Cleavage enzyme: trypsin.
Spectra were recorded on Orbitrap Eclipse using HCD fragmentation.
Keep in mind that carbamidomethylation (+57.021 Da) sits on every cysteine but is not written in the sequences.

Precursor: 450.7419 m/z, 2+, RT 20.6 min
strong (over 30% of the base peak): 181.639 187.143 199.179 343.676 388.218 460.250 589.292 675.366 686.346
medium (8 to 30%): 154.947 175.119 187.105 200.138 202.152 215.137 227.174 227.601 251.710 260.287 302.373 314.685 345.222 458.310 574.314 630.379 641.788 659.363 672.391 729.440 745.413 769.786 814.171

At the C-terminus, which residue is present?
The residue is arginine (R).

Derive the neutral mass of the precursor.
899.469 Da [(m/z − 1.00728) × 2].

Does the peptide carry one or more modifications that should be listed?
Modifications to report: none.

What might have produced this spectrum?
TIPEDLGR
Reliability: high, 99%

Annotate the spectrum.
343.676 (y6++), 686.346 (y6), 187.143 (a2), 460.250 (y4), 589.292 (y5), 345.222 (y3), 175.119 (y1), 215.137 (b2)

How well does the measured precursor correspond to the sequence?
Error in ppm: -2.2 (calculated m/z 450.7429).

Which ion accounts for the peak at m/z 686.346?
The peak at m/z 686.346 belongs to y6, i.e. the last 6 residues (PEDLGR), charge 1+.

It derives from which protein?
Phospholipid-transporting ATPase NEO1 (NEO1, P40527), residues 489 to 496.